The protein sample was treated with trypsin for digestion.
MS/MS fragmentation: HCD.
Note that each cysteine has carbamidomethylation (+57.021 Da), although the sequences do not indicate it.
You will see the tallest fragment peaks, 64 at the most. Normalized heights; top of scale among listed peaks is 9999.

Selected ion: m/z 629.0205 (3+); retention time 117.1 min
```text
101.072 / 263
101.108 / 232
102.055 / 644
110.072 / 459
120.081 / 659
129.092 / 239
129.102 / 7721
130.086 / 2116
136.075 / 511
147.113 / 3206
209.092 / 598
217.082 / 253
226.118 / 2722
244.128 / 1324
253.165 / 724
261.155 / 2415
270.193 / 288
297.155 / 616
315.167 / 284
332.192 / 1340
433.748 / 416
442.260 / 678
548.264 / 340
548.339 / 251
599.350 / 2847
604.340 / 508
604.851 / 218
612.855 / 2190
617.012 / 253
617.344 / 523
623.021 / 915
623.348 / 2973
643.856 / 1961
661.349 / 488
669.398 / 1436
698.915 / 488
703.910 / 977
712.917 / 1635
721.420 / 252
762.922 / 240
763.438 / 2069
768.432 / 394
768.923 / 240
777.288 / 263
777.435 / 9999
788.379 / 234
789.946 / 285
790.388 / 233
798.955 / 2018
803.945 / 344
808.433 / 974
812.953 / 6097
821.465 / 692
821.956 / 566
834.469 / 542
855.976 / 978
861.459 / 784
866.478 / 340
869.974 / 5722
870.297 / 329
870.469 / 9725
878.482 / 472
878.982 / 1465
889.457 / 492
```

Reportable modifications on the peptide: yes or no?
No modifications to list.

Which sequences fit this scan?
1) IRSLEQRIVELSEANK [firm, 99%]

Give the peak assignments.
imm. Q: 101.072
imm. K: 101.108
imm. E: 102.055
y1-H2O: 129.102
y1-NH3: 130.086
y1: 147.113
int(SE): 217.082
y2-NH3: 244.128
b2-NH3: 253.165
y2: 261.155
b2: 270.193
y3-NH3: 315.167
y3: 332.192
b7-NH3 2+: 433.748
b7 2+: 442.260
y5: 548.264
b9 2+: 548.339
b5: 599.350
b10-NH3 2+: 604.340
b10 2+: 612.855
precursor-H2O 3+: 623.021
precursor-NH3 3+: 623.348
y11 2+: 643.856
y6: 661.349
b11 2+: 669.398
b12-H2O 2+: 703.910
b12 2+: 712.917
b13-H2O 2+: 768.432
b13-NH3 2+: 768.923
b13 2+: 777.435
y7: 790.388
b14-H2O 2+: 803.945
y14 2+: 808.433
b14 2+: 812.953
b15-NH3 2+: 861.459
b7-NH3: 866.478
b15 2+: 869.974
b15 2+ M+1: 870.469
y8: 889.457